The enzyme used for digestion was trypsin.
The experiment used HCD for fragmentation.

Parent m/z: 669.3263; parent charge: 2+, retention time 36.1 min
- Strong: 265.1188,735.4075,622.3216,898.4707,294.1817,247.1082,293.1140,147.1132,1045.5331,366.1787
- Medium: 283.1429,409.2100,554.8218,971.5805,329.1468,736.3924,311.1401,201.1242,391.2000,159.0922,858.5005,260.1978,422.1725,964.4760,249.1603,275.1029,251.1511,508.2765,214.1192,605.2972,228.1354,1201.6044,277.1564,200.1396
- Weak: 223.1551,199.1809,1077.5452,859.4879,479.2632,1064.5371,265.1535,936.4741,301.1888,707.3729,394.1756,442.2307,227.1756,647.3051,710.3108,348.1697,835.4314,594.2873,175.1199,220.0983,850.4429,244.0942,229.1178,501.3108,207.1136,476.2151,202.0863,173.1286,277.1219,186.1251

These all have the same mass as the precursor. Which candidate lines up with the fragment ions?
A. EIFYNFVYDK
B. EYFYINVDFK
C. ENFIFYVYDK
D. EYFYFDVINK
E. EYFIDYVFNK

Chosen: B (EYFYINVDFK). Matching b and y ions: 1 for A, 9 for B, 2 for C, 5 for D and 4 for E.

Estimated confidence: 99%
Marked peaks: y1 = 147.1132; internal-NV-CO = 186.1251; internal-IN-CO = 200.1396; internal-NV = 214.1192; internal-IN = 228.1354; a2 = 265.1188; b2-H2O = 275.1029; y2-NH3 = 277.1564; internal-YF-CO = 283.1429; b2 = 293.1140; y2 = 294.1817; internal-YF = 311.1401; internal-NVD = 329.1468; y3-H2O = 391.2000; y3 = 409.2100; b3-H2O = 422.1725; internal-INVD = 442.2307; internal-NVDF = 476.2151; y4 = 508.2765; y5-NH3 = 605.2972; y5 = 622.3216; y6 = 735.4075; y7 = 898.4707; y8 = 1045.5331